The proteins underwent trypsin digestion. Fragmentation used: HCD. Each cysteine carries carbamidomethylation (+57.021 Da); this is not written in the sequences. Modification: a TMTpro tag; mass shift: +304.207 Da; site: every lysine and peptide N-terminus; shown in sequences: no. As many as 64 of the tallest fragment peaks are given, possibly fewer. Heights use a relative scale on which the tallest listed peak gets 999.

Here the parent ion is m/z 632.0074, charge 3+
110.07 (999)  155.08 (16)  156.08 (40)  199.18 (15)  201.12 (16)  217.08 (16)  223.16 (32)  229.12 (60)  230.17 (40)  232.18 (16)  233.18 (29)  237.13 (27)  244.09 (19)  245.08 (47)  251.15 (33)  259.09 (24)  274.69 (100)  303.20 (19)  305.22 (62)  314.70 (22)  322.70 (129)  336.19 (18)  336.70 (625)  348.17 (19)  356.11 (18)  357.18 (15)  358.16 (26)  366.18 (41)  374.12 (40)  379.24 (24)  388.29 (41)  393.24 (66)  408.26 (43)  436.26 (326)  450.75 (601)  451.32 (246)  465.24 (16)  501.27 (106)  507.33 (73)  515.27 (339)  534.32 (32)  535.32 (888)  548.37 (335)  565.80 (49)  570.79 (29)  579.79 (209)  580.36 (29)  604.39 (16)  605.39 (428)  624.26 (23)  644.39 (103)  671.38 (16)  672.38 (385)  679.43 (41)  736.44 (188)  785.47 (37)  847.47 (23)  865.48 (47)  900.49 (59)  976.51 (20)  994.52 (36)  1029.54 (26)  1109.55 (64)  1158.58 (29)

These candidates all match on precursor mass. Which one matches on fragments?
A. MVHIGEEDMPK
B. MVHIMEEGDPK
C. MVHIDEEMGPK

(C)
b and y ions matched in the spectrum: 10 for A, 10 for B and 21 for C.

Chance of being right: 0.99
Annotated peaks: {"y1+": 451.32, "y2+": 548.37, "y2++": 274.69, "y3+": 605.39, "y3++": 303.20, "y4+": 736.44, "y5+": 865.48, "y6+": 994.52, "y7+": 1109.55, "b1+": 436.26, "b2+": 535.32, "b3+": 672.38, "b3++": 336.70, "b4+": 785.47, "b4++": 393.24, "b5+": 900.49, "b5++": 450.75, "b6+": 1029.54, "b6++": 515.27, "b7+": 1158.58, "b7++": 579.79, "y5-H2O+": 847.47, "y6-H2O+": 976.51, "b7-H2O++": 570.79, "a1+": 408.26, "a2+": 507.33, "a3+": 644.39, "GP internal": 155.08, "ID-CO internal": 201.12, "DE-CO internal": 217.08, "HI-CO internal": 223.16, "ID internal": 229.12, "VH internal": 237.13, "DE internal": 245.08, "HI internal": 251.15, "EE internal": 259.09, "DEE-H2O internal": 356.11, "IDE internal": 358.16, "HID internal": 366.18, "DEE internal": 374.12, "VHID internal": 465.24, "Imm-H": 110.07, "whole tag": 305.22}